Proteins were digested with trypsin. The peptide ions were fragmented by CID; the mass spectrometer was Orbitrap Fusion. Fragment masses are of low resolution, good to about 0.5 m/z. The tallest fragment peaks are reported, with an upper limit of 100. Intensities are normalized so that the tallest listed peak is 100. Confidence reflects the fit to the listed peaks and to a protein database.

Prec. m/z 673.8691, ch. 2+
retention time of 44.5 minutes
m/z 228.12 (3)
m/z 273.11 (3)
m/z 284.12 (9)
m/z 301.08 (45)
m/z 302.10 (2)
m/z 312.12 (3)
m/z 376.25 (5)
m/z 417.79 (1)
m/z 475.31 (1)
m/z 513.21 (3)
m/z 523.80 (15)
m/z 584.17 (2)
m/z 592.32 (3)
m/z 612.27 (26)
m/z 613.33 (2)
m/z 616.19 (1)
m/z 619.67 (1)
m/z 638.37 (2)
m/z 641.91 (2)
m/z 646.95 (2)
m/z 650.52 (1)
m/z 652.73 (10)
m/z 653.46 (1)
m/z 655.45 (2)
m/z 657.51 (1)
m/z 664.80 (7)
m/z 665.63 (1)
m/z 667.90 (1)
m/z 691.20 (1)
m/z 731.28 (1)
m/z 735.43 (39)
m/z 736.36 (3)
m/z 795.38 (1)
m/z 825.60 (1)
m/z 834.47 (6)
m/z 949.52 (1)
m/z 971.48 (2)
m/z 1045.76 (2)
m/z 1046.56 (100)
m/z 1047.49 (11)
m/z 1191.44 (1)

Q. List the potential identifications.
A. YHPDVPYVK[TMT6plex] (prob. 0.99)

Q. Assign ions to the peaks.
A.
y7: 1046.56
b2: 301.08
y4: 735.43
b5: 612.27
y7++: 523.80
y7 isotope: 1047.49
b2-NH3: 284.12
p-H2O++: 664.80
y5: 834.47
y1: 376.25
b4: 513.21
a2: 273.11
y8++: 592.32
y4 isotope: 736.36
a5: 584.17
b8: 971.48
b5 isotope: 613.33
y3: 638.37
y2: 475.31

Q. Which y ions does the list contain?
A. y1, y2, y3, y4, y5, y7 and y8.

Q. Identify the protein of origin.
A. Band 3 anion transport protein (SLC4A1, P02730), residues 818 to 826.

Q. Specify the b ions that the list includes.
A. b2, b4, b5 and b8.